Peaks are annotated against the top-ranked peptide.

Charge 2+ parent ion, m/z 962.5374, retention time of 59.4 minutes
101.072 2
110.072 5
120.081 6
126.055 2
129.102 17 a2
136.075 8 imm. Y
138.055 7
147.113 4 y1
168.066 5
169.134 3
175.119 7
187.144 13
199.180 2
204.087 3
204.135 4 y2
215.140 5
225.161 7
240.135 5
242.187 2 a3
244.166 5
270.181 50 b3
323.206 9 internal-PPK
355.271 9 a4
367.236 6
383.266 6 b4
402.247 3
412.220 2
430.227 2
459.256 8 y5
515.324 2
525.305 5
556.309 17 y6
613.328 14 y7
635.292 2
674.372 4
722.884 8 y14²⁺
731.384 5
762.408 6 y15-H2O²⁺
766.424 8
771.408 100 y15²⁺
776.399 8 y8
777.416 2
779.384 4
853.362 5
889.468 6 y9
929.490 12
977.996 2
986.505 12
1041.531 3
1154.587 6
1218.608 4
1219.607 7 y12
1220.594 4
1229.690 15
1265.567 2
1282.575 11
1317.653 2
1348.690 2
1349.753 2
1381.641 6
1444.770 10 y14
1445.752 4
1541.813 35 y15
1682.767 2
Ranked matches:
1. VGIIPPKGC(cam)LLYGPPGTGK (confidence 0.99)
Formula: C89H146N22O23S
Matched intensity: 60%
Protein: 26S proteasome regulatory subunit 10B (PSMC6, P62333)
Taxon: Homo sapiens
Order not fixed by the main ion series: V1-I3, P6-K7, G8-L10, P15-T17

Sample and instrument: Organism: Homo sapiens. Experimental condition: material: ejaculated spermatozoa. The digest was prepared with trypsin. The peptide ions were fragmented by HCD.